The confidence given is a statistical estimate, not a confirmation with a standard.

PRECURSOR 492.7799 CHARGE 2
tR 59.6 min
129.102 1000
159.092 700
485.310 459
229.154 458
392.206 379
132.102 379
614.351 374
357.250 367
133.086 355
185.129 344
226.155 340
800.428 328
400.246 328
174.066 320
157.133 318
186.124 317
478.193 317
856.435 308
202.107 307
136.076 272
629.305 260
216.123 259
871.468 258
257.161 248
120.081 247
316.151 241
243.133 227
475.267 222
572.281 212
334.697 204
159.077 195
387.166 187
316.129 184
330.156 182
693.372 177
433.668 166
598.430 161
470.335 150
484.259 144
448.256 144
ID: IAWEAGKPL [0.99]
Mods: none | Precursor mass error: +1.2 ppm | Explained intensity: 40% | Cleavages seen: 7 of 8 | Order not shown by the fragments: A5-G6
Ion assignments:
129.102 1000 "unknown"
159.092 700 "imm W"
485.310 459 "y5+"
229.154 458 "y2+"
392.206 379 "y7-NH3++"
132.102 379 "y1+"
614.351 374 "y6+"
357.250 367 "y3+"
133.086 355 "unknown"
185.129 344 "b2+"
226.155 340 "unknown"
800.428 328 "y7+"
400.246 328 "unknown"
174.066 320 "unknown"
157.133 318 "a2+"
186.124 317 "unknown"
478.193 317 "unknown"
856.435 308 "unknown"
202.107 307 "unknown"
136.076 272 "unknown"
629.305 260 "unknown"
216.123 259 "unknown"
871.468 258 "y8+"
257.161 248 "internal AGK"
120.081 247 "unknown"
316.151 241 "unknown"
243.133 227 "unknown"
475.267 222 "unknown"
572.281 212 "unknown"
334.697 204 "unknown"
159.077 195 "unknown"
387.166 187 "internal AWE"
316.129 184 "unknown"
330.156 182 "unknown"
693.372 177 "unknown"
433.668 166 "unknown"
598.430 161 "unknown"
470.335 150 "unknown"
484.259 144 "unknown"
448.256 144 "unknown"

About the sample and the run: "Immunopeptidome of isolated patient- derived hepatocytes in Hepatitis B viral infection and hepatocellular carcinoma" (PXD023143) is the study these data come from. The sample is from Homo sapiens. Experimental condition: extract: HLA-I bound peptides (immunoprecipitation). The experiment did not involve protease digestion of the sample. The spectra come from Orbitrap Fusion Lumos, and fragmentation was by HCD.